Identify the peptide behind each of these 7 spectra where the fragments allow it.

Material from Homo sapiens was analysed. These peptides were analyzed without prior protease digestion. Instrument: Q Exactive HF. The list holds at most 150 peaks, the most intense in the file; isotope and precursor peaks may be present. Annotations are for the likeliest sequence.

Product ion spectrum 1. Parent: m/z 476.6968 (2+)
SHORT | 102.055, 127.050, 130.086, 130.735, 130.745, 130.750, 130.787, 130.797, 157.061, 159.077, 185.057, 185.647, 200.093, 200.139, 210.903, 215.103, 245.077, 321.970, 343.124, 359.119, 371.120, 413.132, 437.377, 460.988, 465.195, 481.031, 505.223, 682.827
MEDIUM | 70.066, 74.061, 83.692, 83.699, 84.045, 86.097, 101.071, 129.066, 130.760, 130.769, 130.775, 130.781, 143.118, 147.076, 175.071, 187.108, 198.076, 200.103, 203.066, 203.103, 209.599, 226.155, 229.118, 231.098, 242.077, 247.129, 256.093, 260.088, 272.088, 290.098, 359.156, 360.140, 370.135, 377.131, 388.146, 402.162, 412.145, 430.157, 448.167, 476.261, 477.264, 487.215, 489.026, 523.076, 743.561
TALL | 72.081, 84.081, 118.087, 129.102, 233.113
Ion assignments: y1 (118.09), y2 (233.11), y5 (505.22), b2 (175.07), b3 (290.10), b4 (377.13), b5 (448.17), y2-H2O (215.10), y4-H2O (359.16), y5-H2O (487.22), b2-H2O (157.06), b3-H2O (272.09), b4-H2O (359.12), b5-H2O (430.16), a2 (147.08), internal GSD-H2O (242.08), internal GSD (260.09), internal QGSD (388.15), internal DSAQ (402.16), imm V (72.08), imm Q-NH3 (84.05), imm Q (101.07)
Rank 1: SSDSAQGSDV
Est. probability: 95%
Alternatives: none close
Calculated mass: 951.3781 Da; Explained intensity: 44%; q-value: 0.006; Taxon: Homo sapiens; Precursor neutral mass: 951.379 Da

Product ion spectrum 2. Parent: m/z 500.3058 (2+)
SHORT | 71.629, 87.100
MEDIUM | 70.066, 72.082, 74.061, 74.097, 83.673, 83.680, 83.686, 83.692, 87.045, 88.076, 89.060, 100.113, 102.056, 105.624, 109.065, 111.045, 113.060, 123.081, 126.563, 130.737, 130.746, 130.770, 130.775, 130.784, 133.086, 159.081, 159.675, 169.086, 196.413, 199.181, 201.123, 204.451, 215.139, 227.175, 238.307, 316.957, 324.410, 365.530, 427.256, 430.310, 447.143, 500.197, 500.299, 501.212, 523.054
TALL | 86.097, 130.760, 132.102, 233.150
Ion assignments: no assignments
Rank 1: unassigned
Precursor neutral mass: 998.597 Da

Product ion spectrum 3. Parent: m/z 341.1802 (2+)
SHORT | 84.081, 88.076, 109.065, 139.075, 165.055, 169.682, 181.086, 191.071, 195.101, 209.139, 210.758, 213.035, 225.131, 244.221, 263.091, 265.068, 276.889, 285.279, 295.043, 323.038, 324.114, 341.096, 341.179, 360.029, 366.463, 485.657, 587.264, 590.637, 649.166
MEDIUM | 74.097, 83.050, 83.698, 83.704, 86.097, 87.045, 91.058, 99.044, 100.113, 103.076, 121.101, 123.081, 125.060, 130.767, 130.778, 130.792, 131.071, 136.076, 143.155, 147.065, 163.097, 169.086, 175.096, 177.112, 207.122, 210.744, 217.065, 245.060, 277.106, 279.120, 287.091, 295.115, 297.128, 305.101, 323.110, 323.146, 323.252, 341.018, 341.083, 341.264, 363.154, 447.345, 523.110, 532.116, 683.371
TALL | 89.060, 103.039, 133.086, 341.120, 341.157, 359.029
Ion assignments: no assignments
Rank 1: no peptide assigned
Precursor neutral mass: 680.346 Da

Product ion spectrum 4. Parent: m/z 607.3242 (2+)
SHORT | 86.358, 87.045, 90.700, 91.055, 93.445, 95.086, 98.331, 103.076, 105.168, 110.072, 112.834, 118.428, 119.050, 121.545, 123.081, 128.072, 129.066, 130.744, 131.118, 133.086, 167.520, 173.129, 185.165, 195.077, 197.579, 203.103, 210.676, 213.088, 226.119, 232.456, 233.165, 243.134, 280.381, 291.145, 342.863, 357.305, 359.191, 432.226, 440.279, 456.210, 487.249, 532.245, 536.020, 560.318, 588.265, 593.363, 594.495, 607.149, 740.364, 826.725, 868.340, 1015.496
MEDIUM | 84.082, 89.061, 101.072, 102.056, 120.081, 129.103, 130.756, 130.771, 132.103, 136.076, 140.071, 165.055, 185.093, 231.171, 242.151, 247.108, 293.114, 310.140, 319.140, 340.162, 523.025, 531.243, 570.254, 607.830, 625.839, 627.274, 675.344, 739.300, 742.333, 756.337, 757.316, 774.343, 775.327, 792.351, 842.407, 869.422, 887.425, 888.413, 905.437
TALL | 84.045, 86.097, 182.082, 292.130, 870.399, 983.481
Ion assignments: y1 (132.10), y2 (231.17), b3 (359.19), b5 (531.24), b8 (742.33), b9 (870.40), b10 (983.48), a9 (842.41), internal PGGQ (340.16), imm E-H2O (84.05), imm K-NH3 (84.08), imm L/I (86.10), imm Q (101.07), imm E (102.06), b5 isotope (532.25)
Rank 1: KETGDPGGQLVL
Est. probability: 90%
Alternatives: none close
Calculated mass: 1212.6350 Da; Explained intensity: 37%; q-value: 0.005; Taxon: Homo sapiens; Precursor neutral mass: 1212.634 Da

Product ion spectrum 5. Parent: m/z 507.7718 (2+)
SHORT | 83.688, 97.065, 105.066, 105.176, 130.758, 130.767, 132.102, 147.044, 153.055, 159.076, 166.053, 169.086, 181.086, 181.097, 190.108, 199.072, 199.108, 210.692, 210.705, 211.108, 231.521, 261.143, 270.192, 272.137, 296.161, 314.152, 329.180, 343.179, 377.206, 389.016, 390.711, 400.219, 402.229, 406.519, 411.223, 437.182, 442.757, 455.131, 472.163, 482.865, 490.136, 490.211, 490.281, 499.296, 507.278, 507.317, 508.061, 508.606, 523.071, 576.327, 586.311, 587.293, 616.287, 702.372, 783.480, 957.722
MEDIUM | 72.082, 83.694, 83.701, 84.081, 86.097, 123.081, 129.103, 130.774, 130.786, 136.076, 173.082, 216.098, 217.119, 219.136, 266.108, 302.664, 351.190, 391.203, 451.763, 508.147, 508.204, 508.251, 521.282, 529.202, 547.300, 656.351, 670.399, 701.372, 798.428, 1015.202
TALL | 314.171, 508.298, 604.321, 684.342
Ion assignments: y2 (217.12), y3 (314.17), y4 (411.22), b2 (270.19), b4 (547.30), b5 (604.32), b5++ (302.66), b6 (701.37), b6++ (351.19), b7 (798.43), y2-H2O (199.11), y3-H2O (296.16), b5-H2O (586.31), b5-NH3 (587.29), b6-NH3 (684.34), b7-H2O++ (390.71), b7-NH3++ (391.20), a5 (576.33), imm L/I (86.10), imm Y (136.08), b6 isotope (702.37)
Rank 1: LRYNGPPPT
Est. probability: 95%
Alternatives: none close
Calculated mass: 1013.5294 Da; Explained intensity: 39%; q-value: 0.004; Taxon: Homo sapiens; Precursor neutral mass: 1013.529 Da

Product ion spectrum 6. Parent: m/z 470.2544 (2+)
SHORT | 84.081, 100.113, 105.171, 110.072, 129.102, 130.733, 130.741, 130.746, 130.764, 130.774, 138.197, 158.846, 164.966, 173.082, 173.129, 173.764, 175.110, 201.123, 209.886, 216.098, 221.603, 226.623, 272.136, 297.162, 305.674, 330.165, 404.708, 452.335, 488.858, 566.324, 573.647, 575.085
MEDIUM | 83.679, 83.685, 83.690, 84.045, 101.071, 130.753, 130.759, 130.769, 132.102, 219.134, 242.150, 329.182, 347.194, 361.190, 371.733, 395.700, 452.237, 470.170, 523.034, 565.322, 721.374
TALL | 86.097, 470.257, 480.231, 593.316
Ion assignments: y1 (132.10), y2 (219.13), y3 (347.19), b2 (272.14), b4 (480.23), b5 (593.32), b5++ (297.16), b6 (721.37), b6++ (361.19), b7++ (404.71), y2-H2O (201.12), y3-H2O (329.18), y3-NH3 (330.17), b7-H2O++ (395.70), a4 (452.24), a5 (565.32), precursor++ (470.26), internal QS (216.10), internal IQ (242.15), imm Q-NH3 (84.05), imm L/I (86.10), imm Q (101.07), imm H (110.07), a5 isotope (566.32)
Rank 1: DRAHIQSL
Est. probability: 85%
Alternatives: none close
Calculated mass: 938.4934 Da; Explained intensity: 71%; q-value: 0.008; Taxon: Homo sapiens; Precursor neutral mass: 938.494 Da

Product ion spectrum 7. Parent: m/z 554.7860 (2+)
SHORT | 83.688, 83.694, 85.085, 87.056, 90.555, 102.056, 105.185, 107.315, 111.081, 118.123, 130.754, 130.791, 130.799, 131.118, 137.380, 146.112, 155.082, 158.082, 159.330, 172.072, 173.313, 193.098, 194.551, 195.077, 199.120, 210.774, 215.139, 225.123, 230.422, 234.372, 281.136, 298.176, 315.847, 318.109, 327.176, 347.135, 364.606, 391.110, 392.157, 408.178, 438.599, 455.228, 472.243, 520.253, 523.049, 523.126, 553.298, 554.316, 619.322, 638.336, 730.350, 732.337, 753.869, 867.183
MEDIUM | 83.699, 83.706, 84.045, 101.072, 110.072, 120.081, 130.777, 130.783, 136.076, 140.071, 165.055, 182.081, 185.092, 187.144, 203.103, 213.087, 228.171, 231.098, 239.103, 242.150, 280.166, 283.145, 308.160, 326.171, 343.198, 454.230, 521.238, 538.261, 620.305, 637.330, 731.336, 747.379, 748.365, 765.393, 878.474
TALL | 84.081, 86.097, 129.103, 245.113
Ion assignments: y1 (182.08), y2 (239.10), y5 (538.26), y6 (637.33), y7 (765.39), y8 (878.47), b2 (231.10), b4 (472.24), y4-H2O (392.16), y5-NH3 (521.24), y6-NH3 (620.31), y7-NH3 (748.37), b2-H2O (213.09), b3-H2O (326.17), b4-H2O (454.23), a1 (102.06), a2 (203.10), internal GN (172.07), internal TI-CO (187.14), internal TI (215.14), internal VK (228.17), internal IQ (242.15), internal TIQ (343.20), imm E-H2O (84.05), imm K-NH3 (84.08), imm L/I (86.10), imm N (87.06), imm Q (101.07), imm Y (136.08), imm K-NH3 isotope (85.09), b3-H2O isotope (327.18), y6 isotope (638.34)
Rank 1: ETIQVKGNGY
Est. probability: 99%
Alternatives: none close
Calculated mass: 1107.5560 Da; Explained intensity: 58%; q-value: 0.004; Taxon: Homo sapiens; Precursor neutral mass: 1107.557 Da